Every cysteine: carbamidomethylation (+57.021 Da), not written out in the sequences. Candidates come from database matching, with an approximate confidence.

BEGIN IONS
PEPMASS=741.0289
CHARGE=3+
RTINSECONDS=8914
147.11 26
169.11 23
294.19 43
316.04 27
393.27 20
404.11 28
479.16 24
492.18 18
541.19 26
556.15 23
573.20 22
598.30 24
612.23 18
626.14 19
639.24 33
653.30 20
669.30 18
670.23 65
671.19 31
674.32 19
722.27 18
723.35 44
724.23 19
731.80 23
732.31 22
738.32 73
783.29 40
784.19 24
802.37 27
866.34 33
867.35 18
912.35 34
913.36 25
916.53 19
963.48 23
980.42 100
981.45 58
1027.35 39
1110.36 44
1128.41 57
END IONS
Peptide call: NPEEAELEDTLNQVM(+15.99)VVFK
Assignment confidence: 0.98
Precursor mass error: +1.3 ppm
Intensity explained: 72%
Bonds covered: 14 of 18
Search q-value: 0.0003
Protein match: Cullin-1 (Cul1, Q9WTX6)
Precursor neutral mass: 2220.065 Da
Order taken from the database: N1-A5
Assignments: y1 147.11; y2 294.19; y3 393.27; y4 492.18; b5 541.19; b10-18(2+) or b10-17(2+) 556.15; y10(2+) 598.30; b11-18(2+) 612.23; y5 639.24; b12-18(2+) 669.30; b6 670.23; b6 13C 671.19; y6 738.32; b7 783.29; b7 13C 784.19; y7 866.34; y7 13C 867.35; b8 912.35; b8 13C 913.36; y8-17 963.48; y8 980.42; y8 13C 981.45; b9 1027.35; b10-18 1110.36; b10 1128.41

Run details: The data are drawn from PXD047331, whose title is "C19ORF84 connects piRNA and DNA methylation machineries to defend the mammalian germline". Species sampled: Mus musculus. Cleavage enzyme: trypsin. Run on Orbitrap Fusion Lumos, fragmented with HCD. Expect fragment mass errors of up to 0.5 m/z.